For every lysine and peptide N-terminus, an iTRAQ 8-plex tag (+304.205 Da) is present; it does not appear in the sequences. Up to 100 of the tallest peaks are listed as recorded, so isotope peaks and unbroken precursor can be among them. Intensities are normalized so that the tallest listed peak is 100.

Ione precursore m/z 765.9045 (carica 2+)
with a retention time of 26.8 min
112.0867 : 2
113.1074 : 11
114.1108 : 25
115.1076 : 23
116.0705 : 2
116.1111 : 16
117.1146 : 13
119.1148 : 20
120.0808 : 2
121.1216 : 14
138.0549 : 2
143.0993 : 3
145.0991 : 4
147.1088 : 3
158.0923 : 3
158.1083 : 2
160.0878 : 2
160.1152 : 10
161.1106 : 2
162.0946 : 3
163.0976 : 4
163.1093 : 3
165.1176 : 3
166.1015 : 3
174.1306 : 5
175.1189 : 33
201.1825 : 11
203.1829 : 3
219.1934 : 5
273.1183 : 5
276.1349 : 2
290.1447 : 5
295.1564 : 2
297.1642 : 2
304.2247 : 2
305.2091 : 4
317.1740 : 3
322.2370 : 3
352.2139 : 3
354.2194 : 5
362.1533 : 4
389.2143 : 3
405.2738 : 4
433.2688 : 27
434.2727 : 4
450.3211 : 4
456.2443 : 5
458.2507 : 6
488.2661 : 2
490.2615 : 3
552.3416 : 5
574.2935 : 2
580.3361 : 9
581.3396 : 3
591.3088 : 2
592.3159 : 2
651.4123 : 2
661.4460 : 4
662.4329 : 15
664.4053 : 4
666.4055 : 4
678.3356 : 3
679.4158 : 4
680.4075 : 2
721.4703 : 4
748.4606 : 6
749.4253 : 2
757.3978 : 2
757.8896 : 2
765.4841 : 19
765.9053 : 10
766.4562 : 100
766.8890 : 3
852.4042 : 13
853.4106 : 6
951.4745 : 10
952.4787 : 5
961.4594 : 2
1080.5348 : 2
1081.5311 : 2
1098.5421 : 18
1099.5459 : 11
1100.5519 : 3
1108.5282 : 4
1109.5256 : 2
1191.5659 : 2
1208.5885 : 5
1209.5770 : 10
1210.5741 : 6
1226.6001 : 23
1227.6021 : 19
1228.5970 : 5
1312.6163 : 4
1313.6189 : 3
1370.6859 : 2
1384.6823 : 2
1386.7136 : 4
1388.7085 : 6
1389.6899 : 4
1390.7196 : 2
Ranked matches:
* QFVSSSTTVN[+0.9840]R (0.99)
Formula: C58[13C]7H107N18[15N]O23
Share of listed intensity explained: 45%
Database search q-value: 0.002
Organism: Bos taurus
Observed mass: 1529.794 Da
Order not fixed by the main ion series: none
Fragment annotation:
175.1189  y1
290.1447  y2
389.2143  y3
490.2615  y4
591.3088  y5
678.3356  y6
852.4042  y8
951.4745  y9
1098.5421  y10
433.2688  b1
580.3361  b2
158.0923  y1-NH3
273.1183  y2-NH3
1080.5348  y10-H2O
405.2738  a1
552.3416  a2
651.4123  a3
757.3978  p-NH3++
765.9053  p++
112.0867  R-NH3 immonium
113.1074  reporter
114.1108  reporter
115.1076  reporter
116.1111  reporter
117.1146  reporter
119.1148  reporter
121.1216  reporter
434.2727  b1 M+1
581.3396  b2 M+1
592.3159  y5 M+1
853.4106  y8 M+1
952.4787  y9 M+1
1081.5311  y10-H2O M+1
1099.5459  y10 M+1
1100.5519  y10 M+2

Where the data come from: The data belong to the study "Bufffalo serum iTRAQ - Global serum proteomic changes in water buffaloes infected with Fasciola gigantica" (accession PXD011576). This one is from Bos taurus. Sample conditions: material: serum; extract: abundant protein depletion (ProteoMiner), tryptic peptides. The protease used was trypsin. Fragmentation by HCD; spectra measured on LTQ Orbitrap.